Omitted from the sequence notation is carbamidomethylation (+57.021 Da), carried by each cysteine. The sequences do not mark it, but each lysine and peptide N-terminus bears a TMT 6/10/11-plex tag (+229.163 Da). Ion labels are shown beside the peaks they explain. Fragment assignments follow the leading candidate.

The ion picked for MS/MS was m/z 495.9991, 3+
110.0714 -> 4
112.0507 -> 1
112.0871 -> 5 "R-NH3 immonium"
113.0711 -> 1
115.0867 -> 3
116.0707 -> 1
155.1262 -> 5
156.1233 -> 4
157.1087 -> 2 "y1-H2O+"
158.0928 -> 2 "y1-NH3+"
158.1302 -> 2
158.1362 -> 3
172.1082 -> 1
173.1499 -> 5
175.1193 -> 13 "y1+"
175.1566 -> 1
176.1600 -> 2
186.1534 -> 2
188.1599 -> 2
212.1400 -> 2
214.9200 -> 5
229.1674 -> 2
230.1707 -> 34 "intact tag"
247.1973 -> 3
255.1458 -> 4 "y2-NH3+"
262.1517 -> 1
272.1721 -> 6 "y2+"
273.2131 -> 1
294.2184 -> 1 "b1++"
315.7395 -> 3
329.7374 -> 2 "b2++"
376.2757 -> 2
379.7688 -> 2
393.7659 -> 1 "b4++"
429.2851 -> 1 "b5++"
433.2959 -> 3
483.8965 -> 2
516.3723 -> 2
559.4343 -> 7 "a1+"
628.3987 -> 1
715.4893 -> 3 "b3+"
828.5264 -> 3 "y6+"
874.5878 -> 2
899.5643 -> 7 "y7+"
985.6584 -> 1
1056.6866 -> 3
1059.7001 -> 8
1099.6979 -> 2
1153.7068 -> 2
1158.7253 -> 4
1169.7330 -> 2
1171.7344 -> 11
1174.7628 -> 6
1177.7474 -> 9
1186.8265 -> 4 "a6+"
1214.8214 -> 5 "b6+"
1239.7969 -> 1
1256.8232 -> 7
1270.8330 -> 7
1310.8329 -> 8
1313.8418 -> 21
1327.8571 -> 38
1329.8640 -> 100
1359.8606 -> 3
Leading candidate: KAGAAKPR (0.90)
PTMs: only the fixed ones; Theoretical neutral mass: 1484.9760 Da; Error: -0.3 ppm; Intensity explained: 25%; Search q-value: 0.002; Protein: Histone H1.3 (H1-3, P16402); Protein positions: 123-130; Protein's organism: Homo sapiens; Residues the ladder does not order: none

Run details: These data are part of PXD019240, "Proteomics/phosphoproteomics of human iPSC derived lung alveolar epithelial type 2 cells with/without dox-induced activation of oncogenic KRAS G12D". This sample is of Homo sapiens origin. Recorded for this sample: strain: iPSC line with NKX2-1 GFP and SFTPC tdTomato reporters; material: iPSC-derived alveolar epithelial type 2 cells; genotype: doxycycline-inducible KRAS G12D in AAVS1; extract: phosphopeptide enrichment; tmt mix: doxycycline vs vehicle. Protease: trypsin. These spectra were measured on Q Exactive HF-X. The peak lists were processed by MaxQuant, which moves fragments of known charge to their 1+ m/z.